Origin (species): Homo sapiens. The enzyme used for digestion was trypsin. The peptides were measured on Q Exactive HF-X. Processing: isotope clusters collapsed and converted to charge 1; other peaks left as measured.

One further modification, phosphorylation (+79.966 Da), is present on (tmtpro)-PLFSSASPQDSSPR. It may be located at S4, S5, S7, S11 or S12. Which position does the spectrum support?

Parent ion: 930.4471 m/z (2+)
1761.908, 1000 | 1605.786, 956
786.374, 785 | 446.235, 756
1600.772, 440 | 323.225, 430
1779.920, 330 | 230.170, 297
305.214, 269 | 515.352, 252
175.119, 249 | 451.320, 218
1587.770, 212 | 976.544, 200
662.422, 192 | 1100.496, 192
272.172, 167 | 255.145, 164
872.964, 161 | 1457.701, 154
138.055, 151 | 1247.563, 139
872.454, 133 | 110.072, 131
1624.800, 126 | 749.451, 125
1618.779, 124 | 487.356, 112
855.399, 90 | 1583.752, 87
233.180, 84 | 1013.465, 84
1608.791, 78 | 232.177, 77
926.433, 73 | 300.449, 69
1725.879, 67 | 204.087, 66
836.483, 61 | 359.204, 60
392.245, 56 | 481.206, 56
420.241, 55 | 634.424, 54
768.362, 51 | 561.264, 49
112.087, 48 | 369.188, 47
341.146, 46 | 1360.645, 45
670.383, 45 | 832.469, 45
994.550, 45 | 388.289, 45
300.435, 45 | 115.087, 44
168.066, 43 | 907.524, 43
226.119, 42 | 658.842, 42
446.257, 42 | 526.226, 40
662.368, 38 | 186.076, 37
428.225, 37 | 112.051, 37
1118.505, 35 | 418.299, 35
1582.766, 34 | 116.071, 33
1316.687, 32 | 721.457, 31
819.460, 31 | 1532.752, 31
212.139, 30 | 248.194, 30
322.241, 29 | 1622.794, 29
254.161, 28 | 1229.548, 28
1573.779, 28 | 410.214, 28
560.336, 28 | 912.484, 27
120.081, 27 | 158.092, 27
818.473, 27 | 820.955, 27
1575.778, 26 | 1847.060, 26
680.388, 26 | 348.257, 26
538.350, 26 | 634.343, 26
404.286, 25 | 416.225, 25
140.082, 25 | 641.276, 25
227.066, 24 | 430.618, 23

What is seen for b5 at 836.483 and b6 at 907.524 fits S7 and does not fit S5. When tested against b4 at 749.451, b5 at 836.483 and b6 at 907.524, the placement at S7 holds and the placement at S4 does not. A fit to y4 at 446.235, y5 at 561.264 and y7 at 786.374 is obtained with S7 and not with S11. It sits on S7: (tmtpro)-PLFSSAS(ph)PQDSSPR.

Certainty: almost certain
Peak assignments: [(112.087, "R-NH3 immonium"), (120.081, "F immonium"), (158.092, "y1-NH3"), (175.119, "y1"), (254.161, "y2-H2O"), (255.145, "y2-NH3"), (272.172, "y2"), (305.214, "whole tag"), (341.146, "internal PQD"), (359.204, "y3"), (428.225, "y4-H2O"), (446.235, "y4"), (487.356, "a2"), (515.352, "b2"), (561.264, "y5"), (634.424, "a3"), (662.422, "b3"), (721.457, "a4"), (749.451, "b4"), (768.362, "y7-H2O"), (786.374, "y7"), (818.473, "b5-H2O"), (836.483, "b5"), (855.399, "y8-H3PO4"), (907.524, "b6"), (926.433, "y9-H3PO4"), (976.544, "b7-H3PO4"), (1013.465, "y10-H3PO4"), (1100.496, "y11-H3PO4"), (1247.563, "y12-H3PO4"), (1316.687, "b10-H3PO4"), (1360.645, "y13-H3PO4")]